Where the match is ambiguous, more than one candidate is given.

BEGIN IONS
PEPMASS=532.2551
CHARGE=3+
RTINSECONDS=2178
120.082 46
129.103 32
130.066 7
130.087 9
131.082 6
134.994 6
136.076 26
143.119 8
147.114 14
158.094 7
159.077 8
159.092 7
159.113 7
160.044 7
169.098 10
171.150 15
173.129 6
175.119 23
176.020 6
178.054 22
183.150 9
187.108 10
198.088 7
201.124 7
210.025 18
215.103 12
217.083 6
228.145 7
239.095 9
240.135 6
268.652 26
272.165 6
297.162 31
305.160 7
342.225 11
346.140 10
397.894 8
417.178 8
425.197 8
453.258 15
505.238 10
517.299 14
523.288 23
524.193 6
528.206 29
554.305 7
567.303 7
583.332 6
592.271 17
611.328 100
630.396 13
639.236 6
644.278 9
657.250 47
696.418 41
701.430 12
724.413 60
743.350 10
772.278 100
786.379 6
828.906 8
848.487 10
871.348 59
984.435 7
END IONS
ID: RAPQTGIVDECCFR
Confidence: almost certain
Share of listed intensity explained: 62%; Protein's organism: Homo sapiens; Order taken from the database: R1-A2, P3-Q4, C12-F13
Fragment ions: 175.119 (y1+) | 425.197 (y3+) | 528.206 (y4+) | 657.250 (y5+) | 772.278 (y6+) | 871.348 (y7+) | 984.435 (y8+) | 228.145 (b2+) | 453.258 (b4+) | 554.305 (b5+) | 611.328 (b6+) | 724.413 (b7+) | 158.094 (y1-NH3+) | 305.160 (y2-NH3+) | 639.236 (y5-H2O+) | 268.652 (b5-H2O++) | 297.162 (b6-H2O++) | 583.332 (a6+) | 696.418 (a7+) | 131.082 (internal TG-CO) | 159.077 (internal TG) | 169.098 (internal AP) | 187.108 (internal VD-CO) | 215.103 (internal VD) | 120.082 (imm(F))

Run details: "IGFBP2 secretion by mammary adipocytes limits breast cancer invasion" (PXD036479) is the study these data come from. Taxonomy: Homo sapiens. Recorded for this sample: material: conditioned medium; extract: GFP-trap immunoprecipitation after DTBP cross-linking. enzyme=trypsin. The spectra come from Q Exactive HF, and fragmentation was by HCD.